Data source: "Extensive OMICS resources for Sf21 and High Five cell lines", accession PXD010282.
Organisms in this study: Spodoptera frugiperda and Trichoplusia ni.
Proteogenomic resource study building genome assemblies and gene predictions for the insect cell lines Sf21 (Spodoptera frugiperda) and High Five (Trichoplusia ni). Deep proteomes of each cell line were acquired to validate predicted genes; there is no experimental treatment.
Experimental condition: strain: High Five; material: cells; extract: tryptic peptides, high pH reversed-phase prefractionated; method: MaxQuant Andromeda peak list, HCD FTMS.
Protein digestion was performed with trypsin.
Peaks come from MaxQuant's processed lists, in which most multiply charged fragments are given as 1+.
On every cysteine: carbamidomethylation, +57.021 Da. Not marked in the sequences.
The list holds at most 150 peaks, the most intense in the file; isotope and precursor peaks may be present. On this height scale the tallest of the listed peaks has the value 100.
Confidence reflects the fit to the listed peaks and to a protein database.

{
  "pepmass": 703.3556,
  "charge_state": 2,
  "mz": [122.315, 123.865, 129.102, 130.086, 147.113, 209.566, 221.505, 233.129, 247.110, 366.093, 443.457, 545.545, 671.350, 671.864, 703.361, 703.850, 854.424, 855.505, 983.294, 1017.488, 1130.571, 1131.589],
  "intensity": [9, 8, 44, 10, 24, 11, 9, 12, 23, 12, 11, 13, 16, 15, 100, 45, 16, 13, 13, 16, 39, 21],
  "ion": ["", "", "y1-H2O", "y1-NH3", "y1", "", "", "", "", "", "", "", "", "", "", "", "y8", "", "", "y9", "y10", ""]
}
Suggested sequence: KM(+15.99)LYSSSFDALK - good, 90%
Chemical formula: C63H100N14O20S | Calculated monoisotopic mass: 1404.6959 Da | Precursor error: +0.5 ppm | Share of listed intensity explained: 31% | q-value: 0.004